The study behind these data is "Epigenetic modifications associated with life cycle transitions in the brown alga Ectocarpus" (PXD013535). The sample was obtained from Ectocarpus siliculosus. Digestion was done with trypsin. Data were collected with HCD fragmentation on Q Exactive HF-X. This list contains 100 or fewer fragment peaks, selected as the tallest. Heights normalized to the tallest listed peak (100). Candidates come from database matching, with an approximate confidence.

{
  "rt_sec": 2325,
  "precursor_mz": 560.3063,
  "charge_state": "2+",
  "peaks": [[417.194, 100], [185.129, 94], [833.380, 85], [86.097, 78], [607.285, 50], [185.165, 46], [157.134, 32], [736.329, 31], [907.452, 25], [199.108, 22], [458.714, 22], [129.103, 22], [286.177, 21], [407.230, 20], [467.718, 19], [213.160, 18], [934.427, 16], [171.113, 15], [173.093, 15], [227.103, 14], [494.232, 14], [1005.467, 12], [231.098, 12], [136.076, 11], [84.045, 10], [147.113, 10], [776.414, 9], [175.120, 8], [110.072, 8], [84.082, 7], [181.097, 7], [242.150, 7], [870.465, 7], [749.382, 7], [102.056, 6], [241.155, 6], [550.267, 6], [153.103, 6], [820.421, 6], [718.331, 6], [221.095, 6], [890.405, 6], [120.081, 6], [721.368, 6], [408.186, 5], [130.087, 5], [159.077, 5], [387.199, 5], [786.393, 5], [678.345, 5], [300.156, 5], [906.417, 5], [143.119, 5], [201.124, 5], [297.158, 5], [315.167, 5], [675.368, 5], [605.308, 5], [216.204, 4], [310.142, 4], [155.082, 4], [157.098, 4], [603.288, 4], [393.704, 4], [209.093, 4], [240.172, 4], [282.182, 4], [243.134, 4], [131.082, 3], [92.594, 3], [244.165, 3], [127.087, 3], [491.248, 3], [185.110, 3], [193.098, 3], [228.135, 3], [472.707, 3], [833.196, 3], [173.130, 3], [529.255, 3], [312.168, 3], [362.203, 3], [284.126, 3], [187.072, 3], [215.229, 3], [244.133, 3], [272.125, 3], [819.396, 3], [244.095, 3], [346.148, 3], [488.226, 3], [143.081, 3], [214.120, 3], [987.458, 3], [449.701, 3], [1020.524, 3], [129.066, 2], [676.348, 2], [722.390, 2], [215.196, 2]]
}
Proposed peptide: VLSAAAAEPYK
Confidence: 99%
Modified residues: none
Error: +0.8 ppm
Bond coverage: 7 of 10
Protein: NAD(P)-binding domain-containing protein (Esi_0107_0074, D7FHE2)
Residues: 8-18
Taxon: Ectocarpus siliculosus
Stretches of unproven order: A6-E8, P9-Y10
Fragment matches: 84.05 is imm. E-H2O, 84.08 is imm. K-NH3, 86.10 is imm. L/I, 102.06 is imm. E, 129.10 is y(1)-H2O, 130.09 is y(1)-NH3, 136.08 is imm. Y, 147.11 is y(1), 185.17 is a(2), 213.16 is b(2), 214.12 is int AAA, 272.13 is int AAE, 282.18 is b(3)-H2O, 407.23 is y(3), 678.35 is y(6), 749.38 is y(7), 820.42 is y(8), 907.45 is y(9), 1020.52 is y(10)